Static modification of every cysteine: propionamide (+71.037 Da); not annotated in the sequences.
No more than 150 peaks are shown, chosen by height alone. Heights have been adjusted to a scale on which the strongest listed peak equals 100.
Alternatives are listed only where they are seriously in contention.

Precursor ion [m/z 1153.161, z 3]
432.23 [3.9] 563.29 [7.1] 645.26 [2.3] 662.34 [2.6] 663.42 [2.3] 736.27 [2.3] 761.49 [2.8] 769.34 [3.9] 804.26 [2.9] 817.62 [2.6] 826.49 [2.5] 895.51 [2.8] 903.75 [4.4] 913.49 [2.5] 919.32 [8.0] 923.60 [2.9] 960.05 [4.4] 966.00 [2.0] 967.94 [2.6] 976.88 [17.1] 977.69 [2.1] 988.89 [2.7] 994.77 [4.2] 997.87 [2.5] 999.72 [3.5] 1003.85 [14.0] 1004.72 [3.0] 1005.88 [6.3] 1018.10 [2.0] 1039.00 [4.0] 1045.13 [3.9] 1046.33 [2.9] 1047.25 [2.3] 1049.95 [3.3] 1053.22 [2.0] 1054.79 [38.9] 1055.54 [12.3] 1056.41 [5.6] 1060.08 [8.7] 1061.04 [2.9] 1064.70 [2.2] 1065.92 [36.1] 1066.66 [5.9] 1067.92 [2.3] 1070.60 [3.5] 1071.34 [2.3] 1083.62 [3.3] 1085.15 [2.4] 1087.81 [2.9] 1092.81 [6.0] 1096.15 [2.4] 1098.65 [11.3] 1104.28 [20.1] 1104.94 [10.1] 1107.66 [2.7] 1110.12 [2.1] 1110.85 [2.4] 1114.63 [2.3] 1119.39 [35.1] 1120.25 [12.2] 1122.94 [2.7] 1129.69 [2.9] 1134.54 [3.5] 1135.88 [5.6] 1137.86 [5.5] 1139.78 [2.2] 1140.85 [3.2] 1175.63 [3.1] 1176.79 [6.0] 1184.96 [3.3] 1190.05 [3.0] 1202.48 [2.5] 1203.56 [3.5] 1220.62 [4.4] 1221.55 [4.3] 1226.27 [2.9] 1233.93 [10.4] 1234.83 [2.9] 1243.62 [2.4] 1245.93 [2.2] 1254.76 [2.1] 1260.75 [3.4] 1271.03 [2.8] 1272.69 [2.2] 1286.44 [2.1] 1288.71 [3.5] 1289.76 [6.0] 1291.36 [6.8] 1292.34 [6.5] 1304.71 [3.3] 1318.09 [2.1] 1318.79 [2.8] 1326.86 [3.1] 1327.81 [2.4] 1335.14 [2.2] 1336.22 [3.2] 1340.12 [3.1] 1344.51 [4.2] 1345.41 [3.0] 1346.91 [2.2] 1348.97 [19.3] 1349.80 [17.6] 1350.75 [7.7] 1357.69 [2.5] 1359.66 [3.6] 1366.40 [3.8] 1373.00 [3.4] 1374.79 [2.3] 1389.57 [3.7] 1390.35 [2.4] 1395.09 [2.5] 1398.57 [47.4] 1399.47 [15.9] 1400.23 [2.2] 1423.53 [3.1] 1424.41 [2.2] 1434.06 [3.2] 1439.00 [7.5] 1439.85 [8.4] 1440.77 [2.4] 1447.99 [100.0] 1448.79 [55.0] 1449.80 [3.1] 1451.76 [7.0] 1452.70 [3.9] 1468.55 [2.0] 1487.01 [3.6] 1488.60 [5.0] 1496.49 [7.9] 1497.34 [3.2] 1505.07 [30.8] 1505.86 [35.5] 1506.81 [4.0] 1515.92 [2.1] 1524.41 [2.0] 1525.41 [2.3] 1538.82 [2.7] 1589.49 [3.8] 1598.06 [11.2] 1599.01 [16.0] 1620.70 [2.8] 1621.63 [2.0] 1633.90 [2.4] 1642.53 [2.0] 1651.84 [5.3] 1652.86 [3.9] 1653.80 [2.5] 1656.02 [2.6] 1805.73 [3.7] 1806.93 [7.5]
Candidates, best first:
#1 YPGEHN(deam)AGSFDLYSLGKDGVEGGDDDVVNWDE (confidence 30%)
#2 another sequence or form (confidence 70%)
Fragment matches: 761.49 [y6], 1220.62 [y11], 1505.86 [y14], 1003.85 [y19^2+], 1289.76 [b12], 919.32 [b17^2+], 976.88 [b18^2+], 1054.79 [b20^2+], 1119.39 [b21^2+], 1233.93 [b24^2+], 1348.97 [b26^2+], 1398.57 [b27^2+], 1447.99 [b28^2+], 1505.07 [b29^2+], 1065.92 [b30^3+], 1104.28 [b31^3+], 1221.55 [y11 13C], 1506.81 [y14 13C]

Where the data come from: Conditions of this sample: run type: fraction series; organism: Methanosaeta and Candidatus Velamenicoccus archaeovorus (enrichment culture); material: cells; medium: methanogenic medium with limonene as carbon source; fraction: gel slice 10. Enzyme used for proteolysis: trypsin. Instrument and fragmentation method: LTQ Orbitrap Velos, CID. Expect fragment mass errors of up to 0.5 m/z.